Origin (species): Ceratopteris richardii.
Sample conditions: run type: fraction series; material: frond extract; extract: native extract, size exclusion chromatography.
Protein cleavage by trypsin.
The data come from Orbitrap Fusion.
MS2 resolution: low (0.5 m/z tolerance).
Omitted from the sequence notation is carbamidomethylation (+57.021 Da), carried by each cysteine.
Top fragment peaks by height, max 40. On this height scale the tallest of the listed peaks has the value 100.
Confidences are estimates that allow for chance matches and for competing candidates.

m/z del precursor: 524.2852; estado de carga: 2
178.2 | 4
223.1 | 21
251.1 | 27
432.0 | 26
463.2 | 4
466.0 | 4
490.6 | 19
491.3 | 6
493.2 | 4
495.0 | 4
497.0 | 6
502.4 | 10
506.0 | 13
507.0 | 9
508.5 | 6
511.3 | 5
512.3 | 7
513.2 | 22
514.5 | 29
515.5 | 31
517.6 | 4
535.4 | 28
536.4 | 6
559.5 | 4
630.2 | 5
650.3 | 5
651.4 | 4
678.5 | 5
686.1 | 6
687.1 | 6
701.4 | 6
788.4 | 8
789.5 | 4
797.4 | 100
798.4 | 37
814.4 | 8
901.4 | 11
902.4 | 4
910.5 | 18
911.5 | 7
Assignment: HIFDFGAIK, probability 0.99
Precursor mass error: +0.9 ppm | Matched intensity: 62% | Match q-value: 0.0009 | Protein's organism: Ceratopteris richardii | Observed mass: 1046.556 Da | Stretches of unproven order: F5-A7
Labelled peaks: y5+ 535.4; y6+ +D 650.3; y7+ +F 797.4; y8+ +I 910.5; b2+ +HI 251.1; b4+ +FD 513.2; b7+ +FGA 788.4; b8+ +I 901.4; a2+ 223.1; prec-H2O++ 515.5; y5+ isotope 536.4; b7+ isotope 789.5; y7+ isotope 798.4; b8+ isotope 902.4; y8+ isotope 911.5